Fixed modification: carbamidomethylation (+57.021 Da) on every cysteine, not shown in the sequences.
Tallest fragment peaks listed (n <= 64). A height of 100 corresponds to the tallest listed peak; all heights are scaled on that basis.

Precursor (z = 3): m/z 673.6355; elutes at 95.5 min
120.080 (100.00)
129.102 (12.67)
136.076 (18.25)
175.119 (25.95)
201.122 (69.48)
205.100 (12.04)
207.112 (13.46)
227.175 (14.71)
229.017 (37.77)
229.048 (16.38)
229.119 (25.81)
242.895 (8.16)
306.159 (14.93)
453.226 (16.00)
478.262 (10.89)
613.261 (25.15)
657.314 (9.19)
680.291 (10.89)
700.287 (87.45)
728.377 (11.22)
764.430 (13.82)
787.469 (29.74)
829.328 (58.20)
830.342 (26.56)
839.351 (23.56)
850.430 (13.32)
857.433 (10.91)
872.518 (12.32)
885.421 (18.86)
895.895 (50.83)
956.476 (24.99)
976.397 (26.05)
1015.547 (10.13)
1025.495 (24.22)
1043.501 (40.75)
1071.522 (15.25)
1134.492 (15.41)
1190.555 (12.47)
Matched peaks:
ion	m/z
imm. F	120.08
y1	175.12
a2	201.12
internal LL	227.18
b2	229.12
y2	306.16
y3	453.23
y4	613.26
y5	700.29
y6	829.33
y13-H2O++	830.34
y13++	839.35
a7	857.43
b7	885.42
y14++	895.90
b8	956.48
y7	976.40
b9-H2O	1025.50
b9	1043.50
b10	1190.56
Potential peptides:
- DLLEREEASFESCFMR, probability 99%
PTMs: only the fixed ones
Elemental formula: C85H131N23O30S2
Monoisotopic mass: 2017.8874 Da
Precursor error: -1.3 ppm
Intensity explained: 72%
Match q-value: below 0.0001
From protein: Synaptotagmin-12 (SYT12, Q8IV01)
Residues: 178-193
Taxon: Homo sapiens
Measured neutral mass: 2017.885 Da
Residues the ladder does not order: D1-L2, E4-E7

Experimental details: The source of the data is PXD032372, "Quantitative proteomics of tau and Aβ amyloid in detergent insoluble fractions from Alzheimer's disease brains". The specimen is from Homo sapiens. The sample: material: frontal cortex; clinical group: Alzheimer's disease. enzyme=trypsin. Fragmentation was carried out by HCD, with Orbitrap Eclipse as the instrument.